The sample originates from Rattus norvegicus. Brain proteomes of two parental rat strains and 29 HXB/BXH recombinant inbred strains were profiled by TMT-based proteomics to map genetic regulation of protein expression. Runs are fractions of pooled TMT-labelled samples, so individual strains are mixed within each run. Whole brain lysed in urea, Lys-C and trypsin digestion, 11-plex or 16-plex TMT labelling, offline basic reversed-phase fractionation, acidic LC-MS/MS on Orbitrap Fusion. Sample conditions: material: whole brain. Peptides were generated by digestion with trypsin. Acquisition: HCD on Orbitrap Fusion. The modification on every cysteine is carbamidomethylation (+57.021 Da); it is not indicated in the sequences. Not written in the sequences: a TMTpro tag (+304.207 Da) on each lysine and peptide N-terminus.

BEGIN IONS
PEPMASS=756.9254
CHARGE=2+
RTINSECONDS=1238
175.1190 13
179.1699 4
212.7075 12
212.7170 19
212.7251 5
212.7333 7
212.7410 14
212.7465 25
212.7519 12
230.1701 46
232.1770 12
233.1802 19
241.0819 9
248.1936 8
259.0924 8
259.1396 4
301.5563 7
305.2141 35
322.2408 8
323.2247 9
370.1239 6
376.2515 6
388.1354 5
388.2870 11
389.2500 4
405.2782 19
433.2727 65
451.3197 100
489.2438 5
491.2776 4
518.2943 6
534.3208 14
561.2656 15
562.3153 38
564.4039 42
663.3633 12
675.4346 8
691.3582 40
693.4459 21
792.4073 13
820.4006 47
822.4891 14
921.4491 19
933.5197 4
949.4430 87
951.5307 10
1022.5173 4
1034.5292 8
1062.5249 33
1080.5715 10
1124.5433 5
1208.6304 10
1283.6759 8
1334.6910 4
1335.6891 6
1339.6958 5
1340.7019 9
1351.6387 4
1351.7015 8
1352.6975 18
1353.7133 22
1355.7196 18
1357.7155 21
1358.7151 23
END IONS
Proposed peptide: QEEEEIK
Estimated confidence: 60%
Other possibilities: QEEEELK (35%)
Leucine and isoleucine cannot be told apart here.
Observed mass: 1511.836 Da
Peak labels, taking the likeliest candidate:
- 451.3197: y1
- 564.4039: y2
- 693.4459: y3
- 822.4891: y4
- 951.5307: y5
- 1080.5715: y6
- 433.2727: b1
- 562.3153: b2
- 691.3582: b3
- 820.4006: b4
- 949.4430: b5
- 1062.5249: b6
- 675.4346: y3-H2O
- 933.5197: y5-H2O
- 405.2782: a1
- 534.3208: a2
- 663.3633: a3
- 792.4073: a4
- 921.4491: a5
- 1034.5292: a6
- 241.0819: int. EE-H2O
- 259.0924: int. EE
- 370.1239: int. EEE-H2O
- 388.1354: int. EEE
- 305.2141: tag ion